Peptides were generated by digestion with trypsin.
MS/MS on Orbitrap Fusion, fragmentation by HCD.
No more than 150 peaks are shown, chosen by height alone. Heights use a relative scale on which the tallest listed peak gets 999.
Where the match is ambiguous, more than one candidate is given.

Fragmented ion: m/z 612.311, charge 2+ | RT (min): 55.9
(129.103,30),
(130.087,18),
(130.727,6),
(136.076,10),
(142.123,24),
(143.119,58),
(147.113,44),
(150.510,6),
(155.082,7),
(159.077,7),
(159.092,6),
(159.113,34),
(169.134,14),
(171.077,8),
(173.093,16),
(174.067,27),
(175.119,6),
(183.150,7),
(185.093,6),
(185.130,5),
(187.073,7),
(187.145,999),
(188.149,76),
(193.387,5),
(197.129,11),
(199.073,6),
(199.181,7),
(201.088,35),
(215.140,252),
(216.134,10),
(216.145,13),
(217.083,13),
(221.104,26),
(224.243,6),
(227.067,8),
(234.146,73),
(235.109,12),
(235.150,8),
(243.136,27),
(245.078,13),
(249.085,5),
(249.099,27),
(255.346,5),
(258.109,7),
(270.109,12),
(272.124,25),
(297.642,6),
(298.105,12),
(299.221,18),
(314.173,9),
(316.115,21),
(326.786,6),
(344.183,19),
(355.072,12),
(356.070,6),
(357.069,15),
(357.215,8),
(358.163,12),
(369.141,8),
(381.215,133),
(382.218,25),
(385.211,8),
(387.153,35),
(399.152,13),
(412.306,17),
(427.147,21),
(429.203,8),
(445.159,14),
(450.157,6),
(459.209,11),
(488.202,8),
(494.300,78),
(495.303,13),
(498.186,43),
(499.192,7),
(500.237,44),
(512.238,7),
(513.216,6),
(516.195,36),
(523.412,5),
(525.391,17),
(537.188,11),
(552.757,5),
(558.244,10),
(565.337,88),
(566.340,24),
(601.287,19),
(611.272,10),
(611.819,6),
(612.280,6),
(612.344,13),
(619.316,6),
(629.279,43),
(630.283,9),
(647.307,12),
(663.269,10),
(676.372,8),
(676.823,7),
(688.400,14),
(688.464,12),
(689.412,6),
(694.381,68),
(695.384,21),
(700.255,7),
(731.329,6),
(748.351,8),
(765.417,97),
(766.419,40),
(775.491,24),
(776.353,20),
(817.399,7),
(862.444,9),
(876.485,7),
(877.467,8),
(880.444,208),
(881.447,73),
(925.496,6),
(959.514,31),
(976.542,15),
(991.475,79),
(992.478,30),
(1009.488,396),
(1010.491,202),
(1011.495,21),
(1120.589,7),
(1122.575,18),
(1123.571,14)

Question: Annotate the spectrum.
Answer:
129.103 → y1-H2O
130.087 → y1-NH3
147.113 → y1
159.077 → internal DA-CO
173.093 → internal AE-CO
185.130 → internal AL
187.073 → internal DA
187.145 → a2
188.149 → a2 isotope
197.129 → b2-H2O
201.088 → internal AE
215.140 → b2
216.134 → y2-H2O
216.145 → b2 isotope
217.083 → internal ED-CO
227.067 → internal ED-H2O
234.146 → y2
235.109 → internal FS
235.150 → y2 isotope
243.136 → internal LE
245.078 → internal ED
272.124 → internal AEA
298.105 → internal EDA-H2O
314.173 → internal EAL
316.115 → internal EDA
344.183 → b3
358.163 → internal LED
381.215 → y3
382.218 → y3 isotope
385.211 → internal AEAL
387.153 → internal DAEA
429.203 → internal LEDA
445.159 → internal EDAE
459.209 → b4
494.300 → y4
495.303 → y4 isotope
512.238 → b5-H2O
565.337 → y5
566.340 → y5 isotope
676.372 → y6-H2O
694.381 → y6
695.384 → y6 isotope
765.417 → y7
766.419 → y7 isotope
880.444 → y8
881.447 → y8 isotope
991.475 → y9-H2O
992.478 → y9-H2O isotope
1009.488 → y9
1010.491 → y9 isotope
1011.495 → y9 2nd isotope
1122.575 → y10
1123.571 → y10 isotope

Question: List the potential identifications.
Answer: TLEDAEALFSK - 99%

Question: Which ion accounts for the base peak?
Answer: That peak, m/z 187.145, is a2: the first 2 residues (TL), charge 1+, minus CO.

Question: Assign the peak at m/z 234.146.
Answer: Assignment for m/z 234.146: y2, i.e. the last 2 residues (SK), charge 1+.

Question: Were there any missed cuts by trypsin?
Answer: Count: 0.